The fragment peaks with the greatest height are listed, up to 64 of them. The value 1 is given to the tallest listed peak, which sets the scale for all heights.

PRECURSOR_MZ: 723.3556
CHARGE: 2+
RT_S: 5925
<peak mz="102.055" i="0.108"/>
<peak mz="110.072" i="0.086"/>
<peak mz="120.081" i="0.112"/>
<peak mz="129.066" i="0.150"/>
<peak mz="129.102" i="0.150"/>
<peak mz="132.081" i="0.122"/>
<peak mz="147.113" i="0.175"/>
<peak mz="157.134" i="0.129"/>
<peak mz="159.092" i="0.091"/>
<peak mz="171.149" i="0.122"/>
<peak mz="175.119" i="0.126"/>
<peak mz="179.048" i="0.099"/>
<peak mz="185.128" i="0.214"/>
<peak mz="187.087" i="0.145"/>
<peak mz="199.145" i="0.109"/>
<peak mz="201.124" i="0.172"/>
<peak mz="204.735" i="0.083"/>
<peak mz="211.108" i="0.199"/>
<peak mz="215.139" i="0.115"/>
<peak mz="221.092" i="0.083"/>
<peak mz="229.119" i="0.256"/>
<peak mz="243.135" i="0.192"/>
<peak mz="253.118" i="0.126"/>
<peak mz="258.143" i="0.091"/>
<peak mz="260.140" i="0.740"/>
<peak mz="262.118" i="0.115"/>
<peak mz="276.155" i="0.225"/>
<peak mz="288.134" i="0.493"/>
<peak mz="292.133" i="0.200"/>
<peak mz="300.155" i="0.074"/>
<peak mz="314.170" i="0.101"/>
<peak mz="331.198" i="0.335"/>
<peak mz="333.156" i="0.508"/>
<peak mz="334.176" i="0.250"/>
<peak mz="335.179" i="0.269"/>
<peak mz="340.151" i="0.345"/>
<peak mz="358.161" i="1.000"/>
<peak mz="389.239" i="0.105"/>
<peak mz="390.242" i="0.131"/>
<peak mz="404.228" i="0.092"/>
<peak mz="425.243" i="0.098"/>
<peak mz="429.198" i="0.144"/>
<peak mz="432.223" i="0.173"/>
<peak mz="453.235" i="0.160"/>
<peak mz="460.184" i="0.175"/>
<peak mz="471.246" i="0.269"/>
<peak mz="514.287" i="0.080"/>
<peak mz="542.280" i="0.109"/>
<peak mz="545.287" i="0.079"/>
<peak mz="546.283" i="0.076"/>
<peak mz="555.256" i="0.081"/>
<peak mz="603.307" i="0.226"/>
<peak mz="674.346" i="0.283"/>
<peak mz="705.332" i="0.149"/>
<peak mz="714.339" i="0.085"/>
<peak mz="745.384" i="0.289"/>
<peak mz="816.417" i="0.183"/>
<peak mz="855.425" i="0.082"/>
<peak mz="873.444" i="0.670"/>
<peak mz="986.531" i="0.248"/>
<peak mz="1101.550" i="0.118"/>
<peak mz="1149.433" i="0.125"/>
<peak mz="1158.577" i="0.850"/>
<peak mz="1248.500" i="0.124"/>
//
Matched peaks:
| m/z | ion |
|---|---|
| 147.113 | y1 +K |
| 331.198 | y3 +PS |
| 546.283 | y6 +GGT |
| 603.307 | y7 +G |
| 674.346 | y8 +A |
| 745.384 | y9 +A |
| 816.417 | y10 +A |
| 873.444 | y11 +G |
| 986.531 | y12 +L |
| 1101.550 | y13 +D |
| 1158.577 | y14 +G |
| 288.134 | b2 +TW |
| 460.184 | b4 +GD |
| 129.102 | y1-H2O |
| 314.170 | y3-NH3 |
| 855.425 | y11-H2O |
| 542.280 | y13-H2O²⁺ |
| 555.256 | b5-H2O |
| 260.140 | a2 |
| 714.339 | p-H2O²⁺ |
| 129.066 | int GA |
| 201.124 | int DL-CO |
| 229.119 | int DL |
| 159.092 | imm(W) |
Rank 1: TWGDLGAAAGGGTPSK - high
PTMs: none
Formula: C62H96N18O22
Theoretical neutral mass: 1444.6947 Da
Precursor mass error: +1.4 ppm
Matched intensity: 47%
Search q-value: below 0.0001
Precursor neutral mass: 1444.697 Da
Residues whose order the peaks leave open: T1-W2, G11-T13, P14-S15

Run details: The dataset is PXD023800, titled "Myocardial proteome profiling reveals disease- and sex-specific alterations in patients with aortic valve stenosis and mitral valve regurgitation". Species sampled: Homo sapiens. Sample conditions: run type: pooled QC; method: Q Exactive HF-X, label-free data-dependent acquisition, unfractionated. Digestion of the proteins employed trypsin. Precursors were fragmented using HCD.